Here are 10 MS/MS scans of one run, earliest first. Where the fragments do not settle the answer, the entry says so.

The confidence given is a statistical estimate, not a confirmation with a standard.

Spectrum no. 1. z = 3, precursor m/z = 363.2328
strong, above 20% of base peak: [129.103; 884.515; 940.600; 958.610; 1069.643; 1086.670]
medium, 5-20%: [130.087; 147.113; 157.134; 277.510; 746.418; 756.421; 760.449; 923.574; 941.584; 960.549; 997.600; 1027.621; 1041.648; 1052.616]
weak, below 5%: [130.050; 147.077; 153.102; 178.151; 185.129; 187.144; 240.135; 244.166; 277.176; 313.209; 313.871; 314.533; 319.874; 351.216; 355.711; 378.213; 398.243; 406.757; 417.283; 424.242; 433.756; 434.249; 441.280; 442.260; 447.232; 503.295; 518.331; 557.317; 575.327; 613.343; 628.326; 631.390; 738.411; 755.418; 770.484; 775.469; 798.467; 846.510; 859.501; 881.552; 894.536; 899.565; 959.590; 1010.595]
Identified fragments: 129.103: y1-H2O, 130.087: y1-NH3, 147.113: y1, 417.283: y4, 518.331: y5, 775.469: y7, 846.510: y8, 923.574: b9-H2O, 941.584: b9, 959.590: y9
Best match: KLAEKTAKAK (fairly confident, 90%)
Modifications: none
Residues whose order the peaks leave open: E4-K5, A7-A9

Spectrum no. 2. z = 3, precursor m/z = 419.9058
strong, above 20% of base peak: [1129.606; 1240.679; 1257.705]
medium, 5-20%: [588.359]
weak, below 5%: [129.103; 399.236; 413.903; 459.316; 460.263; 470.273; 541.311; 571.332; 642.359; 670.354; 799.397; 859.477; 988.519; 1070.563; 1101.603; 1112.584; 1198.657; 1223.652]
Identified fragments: 129.103: y1-H2O, 399.236: b3, 413.903: precursor-H2O^3, 459.316: y3, 470.273: b4, 541.311: b5, 571.332: y4-NH3, 588.359: y4, 642.359: a6, 670.354: b6, 799.397: b7, 859.477: y7, 988.519: y8, 1101.603: y9, 1257.705: precursor
Best match: RLEAAEERRK (fairly confident, 90%)
Modifications: none
Residues whose order the peaks leave open: R8-K10

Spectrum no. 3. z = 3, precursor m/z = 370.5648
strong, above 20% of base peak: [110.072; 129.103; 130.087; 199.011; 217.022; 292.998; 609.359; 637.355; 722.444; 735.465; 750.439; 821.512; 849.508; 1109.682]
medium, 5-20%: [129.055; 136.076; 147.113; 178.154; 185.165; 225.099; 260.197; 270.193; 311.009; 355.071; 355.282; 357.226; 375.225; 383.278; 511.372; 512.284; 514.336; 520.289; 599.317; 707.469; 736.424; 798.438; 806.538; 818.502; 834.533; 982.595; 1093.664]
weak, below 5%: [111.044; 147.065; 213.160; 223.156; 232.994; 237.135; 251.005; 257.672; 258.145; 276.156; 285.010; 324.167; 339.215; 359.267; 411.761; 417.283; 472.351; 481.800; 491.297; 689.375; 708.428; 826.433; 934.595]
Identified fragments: 110.072: immonium H, 129.103: y1-H2O, 130.087: y1-NH3, 147.113: y1, 258.145: y2-H2O, 270.193: b2, 276.156: y2, 355.282: a3, 375.225: y3, 383.278: b3, 511.372: b4, 512.284: y4, 599.317: y5, 707.469: a6, 735.465: b6, 806.538: a7, 834.533: b7, 1109.682: precursor
Best match: RILKSHVEK (confident, 99%)
Modifications: none
Residues whose order the peaks leave open: R1-I2

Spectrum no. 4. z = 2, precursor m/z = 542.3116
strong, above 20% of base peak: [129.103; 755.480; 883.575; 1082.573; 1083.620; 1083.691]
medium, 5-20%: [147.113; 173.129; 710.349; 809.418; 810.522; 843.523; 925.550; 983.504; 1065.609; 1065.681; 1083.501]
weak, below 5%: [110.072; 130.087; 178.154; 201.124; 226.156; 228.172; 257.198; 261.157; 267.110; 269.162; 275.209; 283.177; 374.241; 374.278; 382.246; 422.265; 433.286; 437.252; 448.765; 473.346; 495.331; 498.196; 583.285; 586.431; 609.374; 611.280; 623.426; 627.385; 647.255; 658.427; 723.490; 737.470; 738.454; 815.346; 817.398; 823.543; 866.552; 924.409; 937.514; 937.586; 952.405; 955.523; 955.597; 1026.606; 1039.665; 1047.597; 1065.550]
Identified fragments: 110.072: immonium H, 129.103: y1-H2O, 130.087: y1-NH3, 147.113: y1, 257.198: y2-H2O, 275.209: y2, 374.278: y3, 473.346: y4, 498.196: b5, 583.285: a6, 586.431: y5, 611.280: b6, 710.349: b7, 723.490: y6, 809.418: b8, 810.522: y7, 925.550: y8, 937.514: b9, 1026.606: y9, 1083.620: precursor
Best match: GTDSHLVVKK (fairly confident, 90%)
Modifications: none
Residues whose order the peaks leave open: none

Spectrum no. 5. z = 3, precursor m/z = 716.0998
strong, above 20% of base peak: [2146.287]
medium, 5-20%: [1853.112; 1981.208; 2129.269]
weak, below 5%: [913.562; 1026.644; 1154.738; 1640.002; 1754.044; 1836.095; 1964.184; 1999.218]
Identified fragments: 913.562: b8, 1026.644: b9, 1154.738: b10, 1640.002: b14, 1754.044: b15, 1836.095: b16-NH3, 1853.112: b16, 1964.184: b17-NH3, 1981.208: b17, 2146.287: precursor
Best match: RKDAKSVKIKKNKDNVKF (fairly confident, 90%)
Modifications: none
Residues whose order the peaks leave open: R1-K8, K11-D14

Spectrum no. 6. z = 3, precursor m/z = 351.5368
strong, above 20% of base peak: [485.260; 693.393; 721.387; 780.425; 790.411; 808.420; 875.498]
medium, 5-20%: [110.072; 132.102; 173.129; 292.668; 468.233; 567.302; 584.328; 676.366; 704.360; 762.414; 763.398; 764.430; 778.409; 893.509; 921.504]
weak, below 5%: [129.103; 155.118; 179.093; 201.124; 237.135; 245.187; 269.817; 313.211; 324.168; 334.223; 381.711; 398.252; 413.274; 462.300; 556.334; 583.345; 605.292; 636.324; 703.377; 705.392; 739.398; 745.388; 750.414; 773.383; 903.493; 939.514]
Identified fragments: 110.072: immonium H, 132.102: y1, 173.129: internal SL-CO, 201.124: internal SL, 237.135: internal VH, 245.187: y2, 292.668: b5^2, 313.211: b2, 324.168: internal VHS, 468.233: b4-NH3, 485.260: b4, 556.334: a5, 567.302: b5-NH3, 584.328: b5, 693.393: a6, 703.377: b6-H2O, 704.360: b6-NH3, 721.387: b6, 780.425: a7, 790.411: b7-H2O, 808.420: b7, 893.509: a8, 903.493: b8-H2O, 921.504: b8
Best match: RRGDVHSLL (confident, 99%)
Modifications: none
Residues whose order the peaks leave open: G3-D4

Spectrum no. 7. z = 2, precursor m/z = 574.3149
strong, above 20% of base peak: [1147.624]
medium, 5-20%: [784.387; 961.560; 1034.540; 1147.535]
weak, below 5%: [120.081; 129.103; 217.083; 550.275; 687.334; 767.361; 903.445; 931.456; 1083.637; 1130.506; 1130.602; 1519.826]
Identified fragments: 903.445: b8, 961.560: y8, 1147.624: precursor
Best match: GEYRSGPRLI (tentative, 60%)
Probable second peptide in the scan: SEFPHFRNN, charge 2, m/z 574.27; its peaks: 217.083: b2, 550.275: y4, 687.334: y5, 784.387: y6, 931.456: y7

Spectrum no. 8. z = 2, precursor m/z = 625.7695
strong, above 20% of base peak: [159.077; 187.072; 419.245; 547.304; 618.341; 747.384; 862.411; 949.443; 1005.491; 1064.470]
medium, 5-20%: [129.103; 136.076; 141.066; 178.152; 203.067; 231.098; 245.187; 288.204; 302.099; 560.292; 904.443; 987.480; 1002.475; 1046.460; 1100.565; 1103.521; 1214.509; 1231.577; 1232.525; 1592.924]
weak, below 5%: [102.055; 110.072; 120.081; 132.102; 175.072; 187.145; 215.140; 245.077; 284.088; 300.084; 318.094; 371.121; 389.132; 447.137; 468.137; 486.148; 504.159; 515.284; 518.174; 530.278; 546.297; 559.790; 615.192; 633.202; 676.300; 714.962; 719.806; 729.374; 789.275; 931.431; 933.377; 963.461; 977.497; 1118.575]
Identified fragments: 102.055: immonium E, 132.102: y1, 159.077: a2, 175.072: internal DS-CO, 187.072: b2, 203.067: internal DS, 245.077: internal ED, 284.088: b3-H2O, 288.204: y2, 300.084: internal DSD-H2O, 302.099: b3, 318.094: internal DSD, 371.121: b4-H2O, 389.132: b4, 419.245: y3, 447.137: internal EDSD, 486.148: b5-H2O, 504.159: b5, 530.278: y4-NH3, 547.304: y4, 615.192: b6-H2O, 618.341: y5, 633.202: b6, 729.374: y6-H2O, 747.384: y6, 862.411: y7, 931.431: y8-H2O, 949.443: y8, 1046.460: y9-H2O, 1064.470: y9
Best match: GEDSDEAQMRL (confident, 99%)
Modifications: none
Residues whose order the peaks leave open: G1-E2
Probable second peptide in the scan: KEKEPEYTLL, charge 2, m/z 625.34; its peaks: 245.187: y2, 515.284: b4, 904.443: b7, 1005.491: b8, 1118.575: b9

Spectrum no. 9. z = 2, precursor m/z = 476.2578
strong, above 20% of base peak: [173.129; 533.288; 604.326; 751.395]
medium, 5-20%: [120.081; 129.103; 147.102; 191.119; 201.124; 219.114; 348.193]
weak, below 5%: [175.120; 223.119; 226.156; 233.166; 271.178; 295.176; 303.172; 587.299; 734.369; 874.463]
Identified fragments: 120.081: immonium F, 173.129: a2, 175.120: y1, 191.119: internal FA-CO, 201.124: b2, 219.114: internal FA, 271.178: y2-NH3, 348.193: b3, 533.288: y5, 587.299: y6-NH3, 604.326: y6, 734.369: y7-NH3, 751.395: y7
Best match: SLFAGGMLR (confident, 99%)
Modifications: none
Residues whose order the peaks leave open: S1-L2, G5-L8

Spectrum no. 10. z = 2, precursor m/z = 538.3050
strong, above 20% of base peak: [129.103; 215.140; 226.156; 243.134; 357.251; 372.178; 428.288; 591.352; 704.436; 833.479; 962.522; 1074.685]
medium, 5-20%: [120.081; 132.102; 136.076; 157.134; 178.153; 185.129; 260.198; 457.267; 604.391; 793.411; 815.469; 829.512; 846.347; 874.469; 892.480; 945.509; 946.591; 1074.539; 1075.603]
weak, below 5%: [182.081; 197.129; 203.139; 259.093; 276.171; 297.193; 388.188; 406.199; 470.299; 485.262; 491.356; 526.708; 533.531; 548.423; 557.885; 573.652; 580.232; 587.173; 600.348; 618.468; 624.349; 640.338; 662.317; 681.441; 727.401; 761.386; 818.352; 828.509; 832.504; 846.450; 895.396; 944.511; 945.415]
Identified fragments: 132.102: y1, 136.076: immonium Y, 215.140: a2, 226.156: internal PK, 243.134: b2, 259.093: internal EE, 260.198: y2, 297.193: internal APK, 357.251: y3, 372.178: b3, 388.188: internal EIY-H2O, 406.199: internal EIY, 428.288: y4, 457.267: a4, 485.262: b4, 591.352: y5, 704.436: y6, 815.469: y7-H2O, 833.479: y7, 944.511: b8, 962.522: y8, 1075.603: precursor
Best match: LEEIYAPKL (confident, 99%)
Modifications: none
Residues whose order the peaks leave open: none

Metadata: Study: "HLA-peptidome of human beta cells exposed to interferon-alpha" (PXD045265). Source species: Homo sapiens. Immunopeptidomics of the human ECN90 beta-cell line, resting or exposed to interferon-alpha, to see how the cytokine changes the HLA class I peptide repertoire. Only interferon-alpha-treated runs are present in this subset, with biological replicates split into odd and even HPLC fractions. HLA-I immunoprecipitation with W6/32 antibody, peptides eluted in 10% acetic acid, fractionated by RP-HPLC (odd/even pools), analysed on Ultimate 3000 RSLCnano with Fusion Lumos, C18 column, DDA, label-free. Experimental condition: strain: ECN90 beta-cell line; material: pancreatic beta cells; treatment: interferon-alpha; fraction: odd HPLC fractions pool. Enzyme field: none; sample not digested.